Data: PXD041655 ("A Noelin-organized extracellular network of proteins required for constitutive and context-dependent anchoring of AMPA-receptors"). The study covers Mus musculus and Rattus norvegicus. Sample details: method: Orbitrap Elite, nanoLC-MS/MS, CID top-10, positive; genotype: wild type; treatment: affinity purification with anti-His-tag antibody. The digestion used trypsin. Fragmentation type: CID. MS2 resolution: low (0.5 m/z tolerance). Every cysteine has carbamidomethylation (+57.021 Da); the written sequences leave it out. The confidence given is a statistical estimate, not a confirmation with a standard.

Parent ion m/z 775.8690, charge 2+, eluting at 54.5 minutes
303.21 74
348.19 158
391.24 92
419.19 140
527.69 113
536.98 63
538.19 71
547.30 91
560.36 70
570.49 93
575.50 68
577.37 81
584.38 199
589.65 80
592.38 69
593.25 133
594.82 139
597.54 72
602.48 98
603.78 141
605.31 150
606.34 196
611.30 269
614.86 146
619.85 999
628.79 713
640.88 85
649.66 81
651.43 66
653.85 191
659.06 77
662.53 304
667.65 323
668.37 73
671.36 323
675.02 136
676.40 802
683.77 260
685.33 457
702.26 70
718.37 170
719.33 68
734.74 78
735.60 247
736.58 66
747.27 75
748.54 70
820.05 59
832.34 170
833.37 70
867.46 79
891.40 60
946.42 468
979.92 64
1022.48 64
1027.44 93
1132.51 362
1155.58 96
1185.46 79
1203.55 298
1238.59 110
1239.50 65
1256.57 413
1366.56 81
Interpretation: ALYAWNNGHQTLY
Assignment confidence: 0.99
PTMs: none
Cleavages seen: 10 of 12
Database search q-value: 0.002
Neutral mass: 1549.723 Da
Order not shown by the fragments: A1-L2, G8-H9
Fragment assignments: y6 718.37, y7 832.34, y8 946.42, y9 1132.51, y10 1203.55, y10++ 602.48, y11 1366.56, y11++ 683.77, b3 348.19, b4 419.19, b5 605.31, b6 719.33, b7 833.37, b9 1027.44, b10 1155.58, b11 1256.57, b11++ 628.79, b12++ 685.33, y10-H2O 1185.46, y10-H2O++ 593.25, y11-H2O++ 675.02, b6-NH3 702.26, b11-H2O 1238.59, a4 391.24, a5 577.37